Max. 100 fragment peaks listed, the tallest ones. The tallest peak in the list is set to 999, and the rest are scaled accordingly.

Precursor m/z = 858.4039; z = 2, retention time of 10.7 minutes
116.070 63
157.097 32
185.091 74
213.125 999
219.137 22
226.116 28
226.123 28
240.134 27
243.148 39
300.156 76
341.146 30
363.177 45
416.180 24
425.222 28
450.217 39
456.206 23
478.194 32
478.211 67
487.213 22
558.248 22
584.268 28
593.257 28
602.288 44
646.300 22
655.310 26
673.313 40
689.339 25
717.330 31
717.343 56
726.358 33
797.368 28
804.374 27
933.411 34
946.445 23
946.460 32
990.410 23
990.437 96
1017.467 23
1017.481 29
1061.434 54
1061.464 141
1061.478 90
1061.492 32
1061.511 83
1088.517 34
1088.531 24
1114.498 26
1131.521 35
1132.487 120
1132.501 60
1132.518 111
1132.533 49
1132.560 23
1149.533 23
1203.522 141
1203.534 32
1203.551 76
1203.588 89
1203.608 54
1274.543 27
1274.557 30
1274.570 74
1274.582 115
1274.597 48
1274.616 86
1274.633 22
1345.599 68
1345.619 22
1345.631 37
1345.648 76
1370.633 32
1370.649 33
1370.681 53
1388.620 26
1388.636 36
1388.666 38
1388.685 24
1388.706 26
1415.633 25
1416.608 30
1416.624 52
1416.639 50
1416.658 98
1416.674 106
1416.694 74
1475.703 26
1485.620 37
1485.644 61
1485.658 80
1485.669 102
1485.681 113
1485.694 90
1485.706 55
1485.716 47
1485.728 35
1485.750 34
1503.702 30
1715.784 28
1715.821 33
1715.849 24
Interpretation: DPQHPAASEGAAAAAASPP
Conf.: confident
Mods: none | Calculated monoisotopic mass: 1714.7911 Da | Matched intensity: 43% | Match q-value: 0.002 | Source protein: Synaptic vesicle membrane protein VAT-1 homolog (VAT1, Q99536) | Location: 28-46 | Observed mass: 1714.793 Da | Order taken from the database: D1-Q3, P5-A6
Annotated peaks:
- y1, 116.07
- y2, 213.13
- y3, 300.16
- b3, 341.15
- b4, 478.21
- b6, 646.30
- b7, 717.33
- b8, 804.37
- b9, 933.41
- b10, 990.44
- b11, 1061.46
- b12, 1132.50
- b13, 1203.53
- b14, 1274.58
- b15, 1345.62
- b15²⁺, 673.31
- b16, 1416.66
- b17, 1503.70
- y17-H2O, 1485.71
- b10-NH3²⁺, 487.21
- b12-H2O, 1114.50
- b12-NH3²⁺, 558.25
- b13-H2O²⁺, 593.26
- b17-H2O, 1485.67
- a2, 185.09
- a7, 689.34
- a16, 1388.67
- a17, 1475.70
- PAA internal, 240.13
- PQH internal, 363.18

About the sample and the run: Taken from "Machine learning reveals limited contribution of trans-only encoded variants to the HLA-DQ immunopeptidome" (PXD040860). Species sampled: Homo sapiens. Conditions of this sample: run type: fraction series; strain: IHW09090; material: HLA-homozygous B lymphoblastoid cells; medium: RPMI with 15% fetal bovine serum and sodium pyruvate; extract: HLA-DQ-bound peptides (SPVL3 antibody affinity eluate); fraction: RP-HPLC fraction 16. Protease treatment was omitted before the peptides were measured. The mass spectrometer was TripleTOF 5600.